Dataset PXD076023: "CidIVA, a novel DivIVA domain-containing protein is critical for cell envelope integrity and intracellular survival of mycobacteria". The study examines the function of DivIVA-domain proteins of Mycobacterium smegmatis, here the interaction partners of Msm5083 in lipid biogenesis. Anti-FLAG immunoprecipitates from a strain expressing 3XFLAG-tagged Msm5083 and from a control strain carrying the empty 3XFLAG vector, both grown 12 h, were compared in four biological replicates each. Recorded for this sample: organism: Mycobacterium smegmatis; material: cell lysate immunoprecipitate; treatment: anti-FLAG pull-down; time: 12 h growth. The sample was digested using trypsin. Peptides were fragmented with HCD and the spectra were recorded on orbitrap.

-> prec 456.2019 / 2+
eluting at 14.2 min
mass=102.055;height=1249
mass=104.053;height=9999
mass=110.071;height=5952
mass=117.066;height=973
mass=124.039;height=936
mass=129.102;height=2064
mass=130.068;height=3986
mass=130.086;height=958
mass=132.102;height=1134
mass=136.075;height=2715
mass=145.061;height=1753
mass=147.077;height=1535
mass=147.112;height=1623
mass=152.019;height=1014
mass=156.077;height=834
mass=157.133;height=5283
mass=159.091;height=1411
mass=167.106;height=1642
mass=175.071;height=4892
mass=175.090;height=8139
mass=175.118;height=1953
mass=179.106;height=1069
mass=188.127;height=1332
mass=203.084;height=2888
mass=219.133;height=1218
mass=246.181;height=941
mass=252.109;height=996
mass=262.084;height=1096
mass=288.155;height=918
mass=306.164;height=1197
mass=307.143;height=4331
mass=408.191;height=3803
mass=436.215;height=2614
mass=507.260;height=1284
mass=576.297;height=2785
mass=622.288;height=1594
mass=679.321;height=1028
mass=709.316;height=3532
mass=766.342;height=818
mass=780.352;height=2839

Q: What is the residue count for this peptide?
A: Residues: 8.

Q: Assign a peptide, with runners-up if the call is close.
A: MASDVTC(+57.02)K (very strong)

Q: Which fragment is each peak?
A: 104.053 imm M; 175.090 a2; 307.143 y2; 408.191 y3; 709.316 y6; 203.084 b2; 780.352 y7; 129.102 y1-H2O; 147.112 y1; 622.288 y5; 507.260 y4; 262.084 int(TC(+57.02)); 130.086 y1-NH3

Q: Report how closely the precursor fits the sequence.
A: The deviation from the calculated m/z of 456.2017 is +0.4 ppm.